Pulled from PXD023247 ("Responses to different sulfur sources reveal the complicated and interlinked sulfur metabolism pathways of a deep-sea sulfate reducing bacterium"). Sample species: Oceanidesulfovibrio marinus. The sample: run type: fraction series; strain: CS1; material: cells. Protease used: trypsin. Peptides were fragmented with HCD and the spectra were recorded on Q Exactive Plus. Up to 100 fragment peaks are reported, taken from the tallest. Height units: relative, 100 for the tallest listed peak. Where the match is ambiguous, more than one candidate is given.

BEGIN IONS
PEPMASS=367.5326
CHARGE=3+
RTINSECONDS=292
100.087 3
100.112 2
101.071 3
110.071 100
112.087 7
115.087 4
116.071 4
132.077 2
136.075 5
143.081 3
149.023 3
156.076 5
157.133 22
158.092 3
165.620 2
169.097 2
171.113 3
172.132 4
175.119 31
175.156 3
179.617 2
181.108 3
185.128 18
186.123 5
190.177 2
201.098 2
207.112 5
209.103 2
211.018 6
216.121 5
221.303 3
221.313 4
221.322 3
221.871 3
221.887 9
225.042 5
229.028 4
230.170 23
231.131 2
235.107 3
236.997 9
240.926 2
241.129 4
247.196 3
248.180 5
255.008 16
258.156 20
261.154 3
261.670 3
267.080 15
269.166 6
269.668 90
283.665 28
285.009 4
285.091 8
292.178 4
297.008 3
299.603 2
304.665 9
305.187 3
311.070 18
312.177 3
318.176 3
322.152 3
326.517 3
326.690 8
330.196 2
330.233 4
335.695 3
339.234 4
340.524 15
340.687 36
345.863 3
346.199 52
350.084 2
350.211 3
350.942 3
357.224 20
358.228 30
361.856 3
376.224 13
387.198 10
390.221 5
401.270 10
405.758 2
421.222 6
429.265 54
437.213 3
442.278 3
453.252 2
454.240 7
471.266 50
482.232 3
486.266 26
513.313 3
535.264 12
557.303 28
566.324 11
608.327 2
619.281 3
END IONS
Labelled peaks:
mz,ion
175.119,y1 +R
322.152,y2 +M[+15.9949]
421.222,y3 +V
535.264,y4 +N
358.228,b1 +[+229.1629]-Q
429.265,b2 +A
566.324,b3 +H
283.665,b3^2
340.687,b4^2 +N
390.221,b5^2 +V
158.092,y1-NH3
258.156,y2-CH4SO
357.224,y3-CH4SO
471.266,y4-CH4SO
608.327,y5-CH4SO
330.233,a1
401.270,a2
346.199,precursor-CH4SO^3
361.856,precursor-NH3^3
101.071,imm Q
110.071,imm H
112.087,imm R-NH3
230.170,tag ion
Ranking:
* [+229.1629]-QAHNVM[+15.9949]R | confident, 99%
PTMs: a TMT 6/10/11-plex tag on the N-terminus and oxidation on M6
Share of listed intensity explained: 50%
Cleavages seen: 6 of 6
From protein: Tryptophan synthase beta chain (trpB, A0ABX6NHZ3)
Residues: 147-153
Order taken from the database: none